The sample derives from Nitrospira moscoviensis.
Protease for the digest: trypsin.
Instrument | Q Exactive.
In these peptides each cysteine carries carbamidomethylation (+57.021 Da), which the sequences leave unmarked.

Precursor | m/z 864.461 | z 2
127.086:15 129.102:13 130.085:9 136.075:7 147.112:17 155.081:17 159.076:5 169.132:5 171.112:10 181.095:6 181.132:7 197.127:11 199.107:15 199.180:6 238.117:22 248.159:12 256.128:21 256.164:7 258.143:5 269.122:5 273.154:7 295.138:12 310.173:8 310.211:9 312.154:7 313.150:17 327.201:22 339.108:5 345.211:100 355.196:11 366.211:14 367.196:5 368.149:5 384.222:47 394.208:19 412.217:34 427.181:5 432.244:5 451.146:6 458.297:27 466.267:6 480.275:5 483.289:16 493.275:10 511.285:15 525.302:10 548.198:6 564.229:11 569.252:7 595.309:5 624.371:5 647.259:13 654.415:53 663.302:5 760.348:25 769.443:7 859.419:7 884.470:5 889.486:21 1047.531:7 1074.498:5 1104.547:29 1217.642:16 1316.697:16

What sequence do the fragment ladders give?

With a charge of 2+, the precursor at m/z 864.461 amounts to 1726.907 Da as a neutral molecule.

Here is the y series, read from the C-terminus and starting from water plus a proton (19.018):
y1 147.112: +128.094 = K
y2 248.159: +101.047 = T
y3 345.211: +97.052 = P
y4 458.297: +113.086 = L/I
y6 654.415: +196.118 = a gap consistent with P + V
y7 769.443: +115.028 = D
y8 884.470: +115.027 = D
y9 1047.531: +163.061 = Y
y10 1104.547: +57.016 = G
y11 1217.642: +113.095 = L/I
y12 1316.697: +99.055 = V
What is left from the last y ion to MH+: 411.22 = an unread stretch

b ladder as read from the N-terminus, with a proton (1.007) as the base:
b2 155.081: +154.074 = a gap consistent with G + P
b3 256.128: +101.047 = T
b4 313.150: +57.022 = G
b5 412.217: +99.067 = V
b6 511.285: +99.068 = V
b7 624.371: +113.086 = L/I
b 1074.498: +450.127 = an unread stretch

Result: <gap 154.074>TGVVLGYDD<gap 196.118>LPTK, incomplete where a mass is shown. Leu and Ile weigh the same, so both are written L.

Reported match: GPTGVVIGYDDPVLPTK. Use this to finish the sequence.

- GP: calculated 154.074, observed 154.074
- PV: calculated 196.121, observed 196.118
Peptide mass: 1726.914 Da (calculated).

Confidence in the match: 0.99
Peaks accounted for: 127.086: a2, 129.102: y1-H2O, 130.085: y1-NH3, 136.075: immonium Y, 147.112: y1, 155.081: b2, 159.076: internal TG, 169.132: internal PV-CO, 171.112: internal IG, 181.095: internal PT-H2O, 197.127: internal PV, 199.107: internal PT, 238.117: b3-H2O, 248.159: y2, 256.128: b3, 256.164: internal GVV, 258.143: internal TGV, 295.138: b4-H2O, 310.211: internal PVL, 312.154: internal DPV, 313.150: b4, 327.201: y3-H2O, 345.211: y3, 355.196: internal PTGV, 384.222: a5, 394.208: b5-H2O, 412.217: b5, 427.181: internal DDPV, 451.146: internal GYDD, 458.297: y4, 483.289: a6, 493.275: b6-H2O, 511.285: b6, 624.371: b7, 654.415: y6, 769.443: y7, 884.470: y8, 1047.531: y9, 1074.498: b11, 1104.547: y10, 1217.642: y11, 1316.697: y12